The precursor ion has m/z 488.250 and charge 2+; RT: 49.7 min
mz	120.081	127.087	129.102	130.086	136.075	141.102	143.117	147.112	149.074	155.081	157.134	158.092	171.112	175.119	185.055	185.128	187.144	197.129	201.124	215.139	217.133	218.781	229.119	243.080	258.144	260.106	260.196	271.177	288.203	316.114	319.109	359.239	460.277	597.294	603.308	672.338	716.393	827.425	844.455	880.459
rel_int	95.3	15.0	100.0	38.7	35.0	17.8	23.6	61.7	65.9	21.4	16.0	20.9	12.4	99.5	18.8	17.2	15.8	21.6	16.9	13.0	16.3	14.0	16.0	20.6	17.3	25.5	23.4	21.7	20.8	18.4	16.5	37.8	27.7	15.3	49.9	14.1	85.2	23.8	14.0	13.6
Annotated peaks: 175.119 -> y(1), 716.393 -> y(6), 603.308 -> y(5), 359.239 -> y(3), 260.106 -> b(2), 827.425 -> y(7)-NH3, 271.177 -> y(2)-NH3, 158.092 -> y(1)-NH3, 288.203 -> y(2), 243.080 -> b(2)-NH3, 316.114 -> int. DEA, 844.455 -> y(7)
Match: MQLDEALR (0.99)
Modifications: none; Chemical formula: C40H70N12O14S; Share of listed intensity explained: 36%; Cleavages seen: 6 of 7; Measured neutral mass: 974.485 Da; Stretches of unproven order: D4-E5

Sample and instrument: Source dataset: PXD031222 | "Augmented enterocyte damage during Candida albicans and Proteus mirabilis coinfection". Species listed for the study: Candida albicans and Proteus mirabilis HI4320. Recorded for this sample: strain: HI4320; medium: KBM cell culture medium; treatment: none (unconditioned medium); time: 5 h. Digestion: trypsin. The spectra were recorded on Q Exactive HF.